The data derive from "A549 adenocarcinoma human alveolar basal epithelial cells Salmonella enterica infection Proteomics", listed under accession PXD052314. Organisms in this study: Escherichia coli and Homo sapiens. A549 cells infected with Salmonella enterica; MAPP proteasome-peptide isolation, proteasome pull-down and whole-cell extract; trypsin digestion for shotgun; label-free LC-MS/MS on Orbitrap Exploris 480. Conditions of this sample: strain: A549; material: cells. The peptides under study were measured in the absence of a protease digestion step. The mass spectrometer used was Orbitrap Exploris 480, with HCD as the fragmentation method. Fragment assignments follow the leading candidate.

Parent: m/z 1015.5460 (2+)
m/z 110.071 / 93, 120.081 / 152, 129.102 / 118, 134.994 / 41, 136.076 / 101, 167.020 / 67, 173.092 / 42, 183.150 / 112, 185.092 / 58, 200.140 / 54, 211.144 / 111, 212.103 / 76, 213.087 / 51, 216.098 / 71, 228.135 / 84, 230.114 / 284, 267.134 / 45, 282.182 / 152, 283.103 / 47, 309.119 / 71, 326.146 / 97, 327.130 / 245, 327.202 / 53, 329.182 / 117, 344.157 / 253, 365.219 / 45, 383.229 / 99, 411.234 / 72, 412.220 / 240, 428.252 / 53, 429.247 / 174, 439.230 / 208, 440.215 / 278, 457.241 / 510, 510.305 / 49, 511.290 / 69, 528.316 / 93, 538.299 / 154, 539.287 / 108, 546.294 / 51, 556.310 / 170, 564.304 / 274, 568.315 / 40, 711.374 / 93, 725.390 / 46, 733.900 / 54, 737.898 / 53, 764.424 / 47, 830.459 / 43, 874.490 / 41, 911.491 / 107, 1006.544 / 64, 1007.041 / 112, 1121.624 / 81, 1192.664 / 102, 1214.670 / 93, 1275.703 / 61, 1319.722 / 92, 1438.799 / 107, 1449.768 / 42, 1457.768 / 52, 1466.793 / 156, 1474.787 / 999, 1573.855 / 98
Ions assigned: y5 564.304 | y6 +F 711.374 | y10 1214.670 | y12 +PY 1474.787 | y12^2 737.898 | y13 +V 1573.855 | b2 +QT 230.114 | b3 +N 344.157 | b4 +L 457.241 | b5 +V 556.310 | b11 1319.722 | b12 +F 1466.793 | b12^2 733.900 | b15^2 +PLA 874.490 | y5-H2O 546.294 | y12-NH3 1457.768 | b2-H2O 212.103 | b2-NH3 213.087 | b3-H2O 326.146 | b3-NH3 327.130 | b4-H2O 439.230 | b4-NH3 440.215 | b5-H2O 538.299 | b5-NH3 539.287 | b12-NH3 1449.768 | b12-NH3^2 725.390 | b14-NH3^2 830.459 | a4 429.247 | a5 528.316 | a12 1438.799 | precursor-H2O^2 1006.544 | precursor-NH3^2 1007.041 | internal AT 173.092 | internal PL-CO 183.150 | internal NL-CO 200.140 | internal PL 211.144 | internal TN 216.098 | internal NL 228.135 | internal PLA 282.182 | internal NLV 327.202 | internal TNL 329.182 | internal PLAT 383.229 | internal TNLV 428.252 | internal PYPRIH 764.424 | H immonium 110.071 | F immonium 120.081 | Y immonium 136.076
Best hit: QTNLVPYPRIHFPLATY
How sure: secure
Runners-up: -
Elemental formula: C97H144N24O24 | Theoretical neutral mass: 2029.0785 Da | Share of listed intensity explained: 83% | Bonds covered: 8 of 16 | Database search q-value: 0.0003